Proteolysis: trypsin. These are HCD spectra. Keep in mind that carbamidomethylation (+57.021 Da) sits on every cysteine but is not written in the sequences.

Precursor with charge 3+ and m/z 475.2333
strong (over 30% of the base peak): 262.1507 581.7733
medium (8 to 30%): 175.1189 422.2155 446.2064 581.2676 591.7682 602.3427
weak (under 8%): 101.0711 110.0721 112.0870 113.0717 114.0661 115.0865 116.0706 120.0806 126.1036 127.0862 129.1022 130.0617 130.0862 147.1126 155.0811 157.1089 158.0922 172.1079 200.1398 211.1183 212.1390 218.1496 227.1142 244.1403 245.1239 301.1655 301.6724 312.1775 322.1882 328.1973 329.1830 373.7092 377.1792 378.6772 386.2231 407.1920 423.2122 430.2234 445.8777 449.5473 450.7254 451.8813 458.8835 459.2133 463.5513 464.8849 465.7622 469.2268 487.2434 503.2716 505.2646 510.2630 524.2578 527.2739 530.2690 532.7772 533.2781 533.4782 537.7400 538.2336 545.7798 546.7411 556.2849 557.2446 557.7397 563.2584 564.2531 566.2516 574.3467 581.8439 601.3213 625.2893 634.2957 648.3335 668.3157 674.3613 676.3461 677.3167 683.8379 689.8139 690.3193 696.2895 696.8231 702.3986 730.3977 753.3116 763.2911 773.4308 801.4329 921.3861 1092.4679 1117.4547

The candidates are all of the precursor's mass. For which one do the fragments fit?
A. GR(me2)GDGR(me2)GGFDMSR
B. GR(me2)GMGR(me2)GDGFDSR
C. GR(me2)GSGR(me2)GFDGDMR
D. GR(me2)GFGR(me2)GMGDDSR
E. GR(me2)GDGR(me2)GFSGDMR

B
b and y ions with a match: 7 for A, 17 for B, 5 for C, 10 for D and 6 for E.

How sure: strong, 90%
Peaks accounted for: 112.0870 = imm(R-NH3) | 113.0717 = b(2)-NH3++ | 120.0806 = imm(F) | 157.1089 = y(1)-H2O | 158.0922 = y(1)-NH3 | 175.1189 = y(1) | 244.1403 = y(2)-H2O | 245.1239 = y(2)-NH3 | 262.1507 = y(2) | 377.1792 = y(3) | 422.2155 = b(8)++ | 430.2234 = b(4) | 450.7254 = b(9)++ | 469.2268 = y(8)++ | 487.2434 = b(5) | 524.2578 = b(10)++ | 563.2584 = y(10)++ | 581.2676 = y(5) | 581.7733 = b(11)++ | 591.7682 = y(11)++ | 625.2893 = b(12)++ | 683.8379 = y(12)++ | 696.2895 = y(6) | 753.3116 = y(7)